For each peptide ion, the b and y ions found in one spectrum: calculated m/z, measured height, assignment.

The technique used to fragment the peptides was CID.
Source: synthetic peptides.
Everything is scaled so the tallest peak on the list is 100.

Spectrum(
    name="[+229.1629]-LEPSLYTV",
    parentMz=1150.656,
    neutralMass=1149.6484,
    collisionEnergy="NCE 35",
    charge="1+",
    x=[343.254,472.297,569.350,656.382,679.366,769.466,808.409,932.529,1033.577],
    int=[5,60,3,25,13,61,4,100,63],
    label=["b1","b2","b3","b4","y6","b5","y7","b6","b7"]
)

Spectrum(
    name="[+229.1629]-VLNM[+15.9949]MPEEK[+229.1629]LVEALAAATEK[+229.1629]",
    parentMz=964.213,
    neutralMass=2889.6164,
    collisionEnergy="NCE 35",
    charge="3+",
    x=[329.239,376.276,442.323,505.318,556.366,606.366,677.403,748.440,773.922,819.477,830.464,834.442,851.529,879.999,916.051,931.494,932.561,944.520,980.572,1003.599,1029.098,1036.580,1072.099,1094.619,1107.618,1132.641,1143.136,1193.660,1231.710,1258.181,1281.700],
    int=[10,40,10,20,10,30,50,60,10,60,40,20,30,50,30,40,90,80,60,30,60,80,100,10,70,30,20,20,20,10,20],
    label=["b1","y1","b2","y2","b3","y3","y4","y5","b9++","y6","b10++","b5","y12++","b11++","y13++","b6","y7","b12++","y14++","y8","y15++","b14++","b15++","y16++","b16++","y9","b17++","b18++","y10","b19++","y19++"]
)

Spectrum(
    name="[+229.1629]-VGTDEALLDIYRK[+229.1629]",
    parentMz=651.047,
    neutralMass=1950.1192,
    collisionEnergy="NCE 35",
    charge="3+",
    x=[329.239,348.224,376.276,404.766,462.279,487.308,518.821,602.335,610.882,675.403,731.377,732.917,783.440,802.414,808.524,811.951,915.498,923.551,1028.583,1036.635,1143.609],
    int=[2,10,1,100,2,1,2,14,13,18,7,4,1,7,3,12,5,1,2,1,28],
    label=["b1","y3++","y1","y4++","y5++","b3","y6++","b4","y8++","y9++","b5","y10++","y11++","b6","y4","y12++","b7","y5","b8","y6","b9"]
)

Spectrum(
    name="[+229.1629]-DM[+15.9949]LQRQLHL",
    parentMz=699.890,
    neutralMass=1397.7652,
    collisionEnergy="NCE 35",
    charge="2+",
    x=[269.161,345.197,382.245,445.242,454.277,492.233,509.271,510.303,527.795,565.813,605.317,634.343,666.405,733.375,794.463,889.476,907.547,1017.535,1054.583,1130.619],
    int=[12,34,4,3,1,7,8,5,4,19,7,100,11,3,5,7,5,4,23,17],
    label=["y2","b1","y3","b5++","y7++","b2","b6++","y4","y8++","b7++","b3","b8++","y5","b4","y6","b5","y7","b6","y8","b7"]
)

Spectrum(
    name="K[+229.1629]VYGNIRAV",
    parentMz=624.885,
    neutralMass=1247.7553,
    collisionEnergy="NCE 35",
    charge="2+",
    x=[229.658,315.190,339.213,345.224,396.234,452.776,457.334,458.309,530.827,566.345,572.352,620.397,629.373,677.418,791.461,792.436,891.505,904.545],
    int=[16,1,1,3,4,9,22,9,100,30,6,3,2,5,21,23,2,13],
    label=["y4++","y6++","b4++","y3","b5++","b6++","b2","y4","b7++","b8++","y5","b3","y6","b4","b5","y7","y8","b6"]
)

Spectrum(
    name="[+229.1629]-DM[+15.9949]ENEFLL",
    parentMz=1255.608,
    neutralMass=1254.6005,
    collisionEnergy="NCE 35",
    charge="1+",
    x=[492.233,621.275,735.318,864.361,911.418,1011.429,1124.513],
    int=[1,6,6,30,2,63,100],
    label=["b2","b3","b4","b5","y7","b6","b7"]
)

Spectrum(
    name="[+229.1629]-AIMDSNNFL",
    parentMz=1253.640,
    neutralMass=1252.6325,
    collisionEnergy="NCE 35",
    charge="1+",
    x=[414.291,545.332,660.359,709.315,747.391,840.356,861.434,953.440,975.477,1122.545],
    int=[14,17,98,1,14,1,23,2,64,100],
    label=["b2","b3","b4","y6","b5","y7","b6","y8","b7","b8"]
)

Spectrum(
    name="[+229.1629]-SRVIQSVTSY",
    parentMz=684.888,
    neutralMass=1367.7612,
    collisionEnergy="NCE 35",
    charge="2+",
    x=[269.113,317.202,370.161,407.261,450.777,469.229,473.303,500.311,550.835,556.261,572.372,594.351,797.404,813.514,900.546,999.615,1052.573,1100.662,1187.695],
    int=[12,4,6,12,30,2,6,61,97,2,27,100,3,17,15,50,8,19,4],
    label=["y2","b1","y3","b5++","b6++","y4","b2","b7++","b8++","y5","b3","b9++","y7","b5","b6","b7","y9","b8","b9"]
)

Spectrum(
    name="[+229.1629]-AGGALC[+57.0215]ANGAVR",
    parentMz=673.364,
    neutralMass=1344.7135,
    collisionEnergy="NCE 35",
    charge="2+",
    x=[274.187,301.207,345.224,358.229,374.182,402.246,415.250,430.724,466.243,486.287,494.753,516.289,523.264,587.326,599.371,747.357,759.402,830.439,860.441,931.478,944.482,988.499,1001.504,1045.521,1072.541,1171.609],
    int=[6,34,4,15,1,13,20,1,1,42,1,14,3,18,56,32,39,28,34,100,27,17,14,82,46,45],
    label=["y2","b1","y3","b2","y7++","y4","b3","y8++","y9++","b4","y10++","y5","y11++","y6","b5","y7","b6","b7","y8","y9","b8","y10","b9","y11","b10","b11"]
)

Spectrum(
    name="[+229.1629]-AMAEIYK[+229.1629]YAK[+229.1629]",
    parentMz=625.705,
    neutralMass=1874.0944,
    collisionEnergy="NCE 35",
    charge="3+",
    x=[301.207,376.276,432.248,447.313,484.321,503.285,565.852,610.376,632.328,633.370,686.916,714.902,722.434,745.412,750.420,787.954,908.475,967.634,1130.697,1243.781,1265.733,1372.824],
    int=[32,62,29,47,37,27,67,93,52,73,41,33,36,40,42,100,19,11,8,3,1,1],
    label=["b1","y1","b2","y2","y4++","b3","y5++","y3","b4","b7++","y7++","b8++","y8++","b5","b9++","y9++","b6","y4","y5","y6","b7","y7"]
)